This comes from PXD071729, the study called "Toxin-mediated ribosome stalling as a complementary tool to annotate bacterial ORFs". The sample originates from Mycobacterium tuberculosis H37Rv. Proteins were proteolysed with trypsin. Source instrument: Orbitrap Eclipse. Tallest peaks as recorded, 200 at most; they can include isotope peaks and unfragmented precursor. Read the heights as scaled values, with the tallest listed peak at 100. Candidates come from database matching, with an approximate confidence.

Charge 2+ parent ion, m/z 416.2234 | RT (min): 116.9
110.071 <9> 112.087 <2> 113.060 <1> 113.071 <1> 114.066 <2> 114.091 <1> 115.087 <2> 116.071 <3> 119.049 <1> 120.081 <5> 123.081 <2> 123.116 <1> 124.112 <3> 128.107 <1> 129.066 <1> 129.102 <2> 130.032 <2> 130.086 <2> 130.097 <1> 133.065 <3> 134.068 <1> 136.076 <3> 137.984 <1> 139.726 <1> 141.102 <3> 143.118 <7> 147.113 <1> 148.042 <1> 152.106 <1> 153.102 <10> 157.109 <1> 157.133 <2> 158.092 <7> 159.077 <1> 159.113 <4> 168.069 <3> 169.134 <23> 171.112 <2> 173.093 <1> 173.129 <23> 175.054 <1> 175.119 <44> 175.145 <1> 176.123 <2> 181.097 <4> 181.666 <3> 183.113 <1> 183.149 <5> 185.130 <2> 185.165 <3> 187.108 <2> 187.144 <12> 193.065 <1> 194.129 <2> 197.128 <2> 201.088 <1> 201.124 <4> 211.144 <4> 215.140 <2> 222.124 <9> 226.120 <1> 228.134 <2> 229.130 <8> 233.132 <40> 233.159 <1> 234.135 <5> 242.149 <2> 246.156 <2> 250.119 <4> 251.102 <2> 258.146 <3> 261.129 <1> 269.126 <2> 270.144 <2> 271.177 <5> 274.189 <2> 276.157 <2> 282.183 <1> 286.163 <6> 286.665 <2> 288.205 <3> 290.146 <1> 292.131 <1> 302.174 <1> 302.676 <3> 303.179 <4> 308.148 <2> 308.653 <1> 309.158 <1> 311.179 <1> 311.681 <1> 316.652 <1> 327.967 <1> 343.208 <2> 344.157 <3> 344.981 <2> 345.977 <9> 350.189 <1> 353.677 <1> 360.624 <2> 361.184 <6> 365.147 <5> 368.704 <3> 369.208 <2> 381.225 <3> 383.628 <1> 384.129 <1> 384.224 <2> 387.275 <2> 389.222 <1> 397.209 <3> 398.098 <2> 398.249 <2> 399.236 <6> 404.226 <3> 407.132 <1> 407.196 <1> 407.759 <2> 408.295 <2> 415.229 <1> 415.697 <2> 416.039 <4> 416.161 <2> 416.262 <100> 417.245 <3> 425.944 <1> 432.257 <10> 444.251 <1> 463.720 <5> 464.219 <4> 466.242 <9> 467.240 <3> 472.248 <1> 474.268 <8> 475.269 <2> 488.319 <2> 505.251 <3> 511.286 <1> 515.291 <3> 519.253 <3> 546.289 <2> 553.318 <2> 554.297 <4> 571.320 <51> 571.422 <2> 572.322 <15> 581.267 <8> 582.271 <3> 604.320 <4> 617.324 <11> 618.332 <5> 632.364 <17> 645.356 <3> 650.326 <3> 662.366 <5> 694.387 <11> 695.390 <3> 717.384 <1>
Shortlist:
1. M(ox)LPLADR [0.98]
Formula: C35H62N10O11S | Monoisotopic mass: 830.4320 Da | Error: +0.3 ppm | Share of listed intensity explained: 28% | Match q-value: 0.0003 | From protein: Uncharacterized ABC transporter ATP-binding protein Rv2564 (Rv2564, P9WQI5) | Residues: 205-211 | Organism: Mycobacterium tuberculosis | Precursor neutral mass: 830.432 Da
Assignments: 175.119 y1, 290.146 y2, 361.184 y3, 474.268 y4, 571.320 y5, 286.163 y5++, 261.129 b2, 157.109 y1-H2O, 158.092 y1-NH3, 344.157 y3-NH3, 554.297 y5-NH3, 197.128 b2-CH4SO, 233.132 a2, 384.224 parent-CH4SO++, 282.183 internal PLA, 397.209 internal PLAD, 112.087 imm. R-NH3, 176.123 y1 M+1, 234.135 a2 M+1, 286.665 y5++ M+1, 475.269 y4 M+1, 572.322 y5 M+1